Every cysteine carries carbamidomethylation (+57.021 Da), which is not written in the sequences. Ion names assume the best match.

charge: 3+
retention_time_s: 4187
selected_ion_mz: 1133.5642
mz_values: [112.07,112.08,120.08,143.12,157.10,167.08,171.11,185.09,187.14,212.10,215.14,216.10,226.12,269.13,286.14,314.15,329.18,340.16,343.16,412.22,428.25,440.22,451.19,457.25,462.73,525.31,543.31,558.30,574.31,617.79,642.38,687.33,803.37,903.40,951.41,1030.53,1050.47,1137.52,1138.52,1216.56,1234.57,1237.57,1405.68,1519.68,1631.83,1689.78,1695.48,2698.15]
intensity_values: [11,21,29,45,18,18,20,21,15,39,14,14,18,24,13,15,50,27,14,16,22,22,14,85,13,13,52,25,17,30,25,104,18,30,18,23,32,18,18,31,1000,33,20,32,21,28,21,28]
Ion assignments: 457.25 is y4, 558.30 is y5 +T, 687.33 is y6 +E, 903.40 is y8 +TD, 1050.47 is y9 +F, 1137.52 is y10 +S, 1234.57 is y11 +P, 617.79 is y11^2+, 1519.68 is y14 +DGI, 1689.78 is y16 +GL, 215.14 is b2 +TL, 543.31 is b5 +TNL, 642.38 is b6 +V, 440.22 is y4-17, 1216.56 is y11-18, 412.22 is b4-18, 525.31 is b5-18, 187.14 is a2, 143.12 is internal AV-28, 157.10 is internal VG, 167.08 is internal PS-18, 171.11 is internal AV, 185.09 is internal PS, 212.10 is internal PN, 216.10 is internal TN, 226.12 is internal PQ, 269.13 is internal GPN, 286.14 is internal GLD, 329.18 is internal LTN, 340.16 is internal GPNA, 343.16 is internal GLDG, 428.25 is internal TNLV, 120.08 is imm. F
Peptide: TLTNLVGGSADLEGPNAVGLDGIPSFTDETPQGR
Chance of being right: 0.90
PTMs: none | Molecular formula: C145H232N40O54 | Monoisotopic mass: 3397.6638 Da | Error: +2.1 ppm | Intensity explained: 87% | Backbone bonds with an ion: 12 of 33 | From protein: Transketolase (tkt, S6A4J8) | Order not shown by the fragments: T1-L2, T3-L5, G7-V18, G19-L20, D21-I23, T27-D28, P31-R34

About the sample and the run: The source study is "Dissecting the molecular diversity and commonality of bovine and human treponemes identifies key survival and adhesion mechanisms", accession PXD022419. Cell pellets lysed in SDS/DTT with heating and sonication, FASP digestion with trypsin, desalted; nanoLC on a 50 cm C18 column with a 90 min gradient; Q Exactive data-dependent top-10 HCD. The sample: organism: Treponema pedis; material: cell pellet. Digestion enzyme: trypsin. The instrument used was Q Exactive.